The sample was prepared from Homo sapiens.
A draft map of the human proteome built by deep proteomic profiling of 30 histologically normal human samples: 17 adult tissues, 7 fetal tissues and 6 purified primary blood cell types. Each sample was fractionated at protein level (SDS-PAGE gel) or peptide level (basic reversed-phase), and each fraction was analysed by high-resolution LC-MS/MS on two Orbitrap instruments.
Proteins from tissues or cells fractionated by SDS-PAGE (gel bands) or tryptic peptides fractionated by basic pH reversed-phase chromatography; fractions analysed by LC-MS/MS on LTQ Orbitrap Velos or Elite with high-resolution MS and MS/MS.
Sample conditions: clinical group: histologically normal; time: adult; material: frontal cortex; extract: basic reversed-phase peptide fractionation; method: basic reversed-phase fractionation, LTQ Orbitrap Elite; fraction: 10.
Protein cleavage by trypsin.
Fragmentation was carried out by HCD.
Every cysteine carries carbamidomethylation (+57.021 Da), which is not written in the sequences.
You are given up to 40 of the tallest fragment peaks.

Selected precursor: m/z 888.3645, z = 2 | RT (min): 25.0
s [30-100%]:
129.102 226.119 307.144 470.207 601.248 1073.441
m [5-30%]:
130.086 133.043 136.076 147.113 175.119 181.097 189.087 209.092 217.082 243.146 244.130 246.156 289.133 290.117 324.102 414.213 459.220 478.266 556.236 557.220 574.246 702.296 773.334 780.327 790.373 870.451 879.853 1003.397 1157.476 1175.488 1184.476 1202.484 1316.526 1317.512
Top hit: SENKN[Deamidated]EGQDATMYCK 0.90 or SEN[Deamidated]KNEGQDATMYCK 0.10
Cleavages seen: 10 of 14 | Protein match: Neuroplastin (NPTN, Q9Y639) | Organism: Homo sapiens
Explained peaks, taking the likeliest candidate: [(129.10, "y1-H2O"), (130.09, "y1-NH3"), (133.04, "immonium C(cam)"), (136.08, "immonium Y"), (147.11, "y1"), (189.09, "a2"), (217.08, "b2"), (243.15, "internal-NK"), (244.13, "internal-KN[Deamidated]"), (289.13, "y2-H2O"), (290.12, "y2-NH3"), (307.14, "y2"), (324.10, "internal-YC"), (459.22, "b4"), (470.21, "y3"), (556.24, "b5-H2O"), (557.22, "b5-NH3"), (574.25, "b5"), (601.25, "y4"), (702.30, "y5"), (773.33, "y6"), (780.33, "y13++"), (879.85, "parent-NH3++"), (1003.40, "b9"), (1073.44, "y9"), (1157.48, "b11-H2O"), (1175.49, "b11"), (1184.48, "y10-H2O"), (1202.48, "y10"), (1317.51, "y11")]